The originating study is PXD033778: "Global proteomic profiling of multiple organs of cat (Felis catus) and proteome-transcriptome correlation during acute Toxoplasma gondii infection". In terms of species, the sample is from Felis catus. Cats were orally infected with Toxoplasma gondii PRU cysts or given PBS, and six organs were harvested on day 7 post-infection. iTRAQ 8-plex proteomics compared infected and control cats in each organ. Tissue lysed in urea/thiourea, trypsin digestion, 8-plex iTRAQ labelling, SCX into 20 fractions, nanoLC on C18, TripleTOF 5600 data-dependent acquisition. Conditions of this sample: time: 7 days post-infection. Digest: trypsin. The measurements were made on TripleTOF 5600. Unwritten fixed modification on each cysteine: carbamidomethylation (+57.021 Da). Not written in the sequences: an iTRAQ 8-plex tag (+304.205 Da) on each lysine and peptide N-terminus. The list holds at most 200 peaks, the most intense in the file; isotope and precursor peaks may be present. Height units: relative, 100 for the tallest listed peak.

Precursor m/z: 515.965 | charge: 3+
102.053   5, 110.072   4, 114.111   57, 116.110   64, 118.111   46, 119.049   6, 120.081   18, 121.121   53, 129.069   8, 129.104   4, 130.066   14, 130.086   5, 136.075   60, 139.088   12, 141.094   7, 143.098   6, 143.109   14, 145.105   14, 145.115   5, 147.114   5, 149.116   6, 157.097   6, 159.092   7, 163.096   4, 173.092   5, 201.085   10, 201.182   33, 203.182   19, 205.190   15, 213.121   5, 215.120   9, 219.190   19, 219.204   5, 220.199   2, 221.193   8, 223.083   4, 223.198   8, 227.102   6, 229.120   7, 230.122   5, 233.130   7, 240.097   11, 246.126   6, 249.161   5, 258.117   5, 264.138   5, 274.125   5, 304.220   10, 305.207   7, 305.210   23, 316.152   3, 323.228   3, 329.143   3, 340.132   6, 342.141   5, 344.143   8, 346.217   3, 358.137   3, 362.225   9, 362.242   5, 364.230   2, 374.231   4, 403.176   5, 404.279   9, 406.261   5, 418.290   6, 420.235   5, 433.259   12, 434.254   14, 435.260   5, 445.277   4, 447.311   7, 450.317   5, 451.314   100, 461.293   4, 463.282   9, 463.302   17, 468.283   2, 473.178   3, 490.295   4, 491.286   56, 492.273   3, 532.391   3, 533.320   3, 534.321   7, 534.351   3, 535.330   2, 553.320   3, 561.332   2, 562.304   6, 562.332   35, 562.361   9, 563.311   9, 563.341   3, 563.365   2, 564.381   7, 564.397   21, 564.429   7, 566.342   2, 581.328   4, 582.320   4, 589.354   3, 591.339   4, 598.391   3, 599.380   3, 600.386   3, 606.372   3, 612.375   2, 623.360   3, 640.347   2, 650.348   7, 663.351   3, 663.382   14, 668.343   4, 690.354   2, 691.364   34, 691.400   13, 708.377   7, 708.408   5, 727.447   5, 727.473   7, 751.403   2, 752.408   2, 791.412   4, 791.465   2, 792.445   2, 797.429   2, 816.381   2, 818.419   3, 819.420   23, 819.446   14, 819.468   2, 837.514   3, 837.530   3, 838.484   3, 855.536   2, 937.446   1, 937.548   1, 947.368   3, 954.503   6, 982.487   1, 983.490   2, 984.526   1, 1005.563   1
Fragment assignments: y1 +K (451.314); y2 +L (564.397); y3 +Y (727.447); y3++ (364.230); b1 +W (491.286); b2 +A (562.332); b3 +E (691.364); b4 +Q (819.420); b5 +Y (982.487); y4-NH3 (838.484); a2 (534.321); int AEQ (329.143); E immonium (102.053); Y immonium (136.075); W immonium (159.092); whole tag (305.210); reporter (114.111); reporter (116.110); reporter (118.111); reporter (121.121); a2 isotope (535.330); b2 isotope (563.341)
Proposed peptide: WAEQYLK [98%]
Mods: only the fixed ones
Molecular formula: C59[13C]14H112N16[15N]2O18
Share of listed intensity explained: 45%
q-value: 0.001
Species: Felis catus